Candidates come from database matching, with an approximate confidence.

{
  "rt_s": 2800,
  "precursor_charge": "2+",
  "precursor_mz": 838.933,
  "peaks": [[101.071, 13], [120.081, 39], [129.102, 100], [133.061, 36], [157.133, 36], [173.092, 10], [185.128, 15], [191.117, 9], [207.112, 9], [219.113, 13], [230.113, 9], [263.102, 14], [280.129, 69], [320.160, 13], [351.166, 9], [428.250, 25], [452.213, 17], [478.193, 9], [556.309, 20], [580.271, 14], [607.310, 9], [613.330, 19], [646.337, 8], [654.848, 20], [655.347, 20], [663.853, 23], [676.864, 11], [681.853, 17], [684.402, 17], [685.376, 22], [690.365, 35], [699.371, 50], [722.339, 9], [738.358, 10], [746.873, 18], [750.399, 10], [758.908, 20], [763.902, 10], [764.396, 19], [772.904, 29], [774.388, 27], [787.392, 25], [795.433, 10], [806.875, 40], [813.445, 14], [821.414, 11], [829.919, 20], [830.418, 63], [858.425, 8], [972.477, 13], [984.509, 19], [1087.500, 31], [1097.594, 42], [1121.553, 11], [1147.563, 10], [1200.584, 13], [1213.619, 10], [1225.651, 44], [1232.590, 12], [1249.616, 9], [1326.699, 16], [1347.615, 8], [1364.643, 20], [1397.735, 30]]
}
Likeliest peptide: ALKDQKEGNIQTAFN (very strong, 99%)
PTMs: none | Cleavages seen: 12 of 14 | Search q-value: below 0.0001 | Order not fixed by the main ion series: A1-L2, G8-N9
Peak annotations:
133.061: y1 +N
280.129: y2 +F
351.166: y3 +A
452.213: y4 +T
580.271: y5 +Q
1121.553: y10
1249.616: y11 +Q
1364.643: y12 +D
746.873: y13++ +K
185.128: b2 +AL
428.250: b4 +KD
556.309: b5 +Q
684.402: b6 +K
813.445: b7 +E
984.509: b9 +GN
1097.594: b10 +I
1225.651: b11 +Q
613.330: b11++
1326.699: b12 +T
663.853: b12++
1397.735: b13 +A
699.371: b13++
772.904: b14++ +F
263.102: y2-NH3
1232.590: y11-NH3
1347.615: y12-NH3
738.358: y13-NH3++
795.433: b7-H2O
654.848: b12-H2O++
690.365: b13-H2O++
763.902: b14-H2O++
764.396: b14-NH3++
157.133: a2
829.919: precursor-H2O++
830.418: precursor-NH3++
173.092: int TA
191.117: int AF-CO
219.113: int AF
230.113: int QT
320.160: int TAF
101.071: Q immonium
120.081: F immonium
655.347: b12-H2O++ M+1

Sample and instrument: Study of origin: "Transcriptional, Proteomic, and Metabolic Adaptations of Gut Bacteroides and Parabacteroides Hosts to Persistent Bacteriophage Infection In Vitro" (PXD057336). Digested with trypsin. Instrument = Orbitrap Exploris 480; fragmentation = HCD.